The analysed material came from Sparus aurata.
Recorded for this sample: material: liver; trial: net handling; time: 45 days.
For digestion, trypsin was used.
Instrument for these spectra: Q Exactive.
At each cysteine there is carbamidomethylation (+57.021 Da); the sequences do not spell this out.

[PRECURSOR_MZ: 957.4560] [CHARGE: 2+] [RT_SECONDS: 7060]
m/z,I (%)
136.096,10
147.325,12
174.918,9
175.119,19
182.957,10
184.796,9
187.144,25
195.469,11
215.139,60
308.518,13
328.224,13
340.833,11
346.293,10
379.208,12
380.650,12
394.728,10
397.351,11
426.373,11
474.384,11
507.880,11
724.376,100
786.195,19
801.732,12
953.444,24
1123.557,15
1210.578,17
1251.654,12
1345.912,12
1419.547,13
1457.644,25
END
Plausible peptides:
- TLLESCSGLNDPTFGFR (near certain, 99%)
Theoretical neutral mass: 1912.8989 Da | Protein match: Sodium/potassium-transporting ATPase subunit beta (ATP1B1, A0A671UZW6) | Position in protein: 153-169 | Observed mass: 1912.897 Da
Fragment annotation: y_1 at 175.119; a_2 at 187.144; b_2 at 215.139; b_3 at 328.224; y_3 at 379.208; y_6 at 724.376; y_8 at 953.444; y_10 at 1123.557; y_11 at 1210.578; y_13 at 1457.644